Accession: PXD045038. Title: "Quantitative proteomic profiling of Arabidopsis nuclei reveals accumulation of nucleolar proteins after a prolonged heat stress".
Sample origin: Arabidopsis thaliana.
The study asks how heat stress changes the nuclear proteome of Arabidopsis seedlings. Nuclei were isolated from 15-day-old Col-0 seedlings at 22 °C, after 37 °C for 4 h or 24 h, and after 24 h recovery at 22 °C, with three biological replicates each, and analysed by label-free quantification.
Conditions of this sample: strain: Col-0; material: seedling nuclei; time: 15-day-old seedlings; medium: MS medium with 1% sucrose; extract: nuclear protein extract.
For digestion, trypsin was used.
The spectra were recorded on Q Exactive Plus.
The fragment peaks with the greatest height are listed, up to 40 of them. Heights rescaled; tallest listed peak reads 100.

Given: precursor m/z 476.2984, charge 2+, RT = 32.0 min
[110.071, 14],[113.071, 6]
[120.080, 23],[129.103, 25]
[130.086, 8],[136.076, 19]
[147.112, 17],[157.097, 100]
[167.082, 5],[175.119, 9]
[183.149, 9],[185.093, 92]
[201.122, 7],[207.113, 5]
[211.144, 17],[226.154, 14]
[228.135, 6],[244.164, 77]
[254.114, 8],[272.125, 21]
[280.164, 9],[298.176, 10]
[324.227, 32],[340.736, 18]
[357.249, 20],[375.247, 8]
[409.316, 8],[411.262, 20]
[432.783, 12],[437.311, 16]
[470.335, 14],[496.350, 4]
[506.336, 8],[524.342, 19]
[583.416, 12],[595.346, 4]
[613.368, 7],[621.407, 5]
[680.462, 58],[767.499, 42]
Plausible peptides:
- SPSPLLLPK (almost certain)
Chemical formula: C45H78N10O12
Monoisotopic mass: 950.5801 Da
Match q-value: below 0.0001
Source protein: Proteasome subunit beta type-1 (PBF1, P42742)
Organism: Arabidopsis thaliana
Observed mass: 950.582 Da
Fragment ions:
y1: 147.112
y2: 244.164
y3: 357.249
y4: 470.335
y5: 583.416
y6: 680.462
y6 2+: 340.736
y7: 767.499
y8 2+: 432.783
b2: 185.093
b3: 272.125
b6: 595.346
y1-H2O: 129.103
y1-NH3: 130.086
y2-H2O: 226.154
y7-H2O 2+: 375.247
b2-H2O: 167.082
b3-H2O: 254.114
a2: 157.097
internal PL-CO: 183.149
internal PL: 211.144
internal SPL-H2O: 280.164
internal SPL: 298.176
internal PLL: 324.227
internal SPLL: 411.262
internal PLLL: 437.311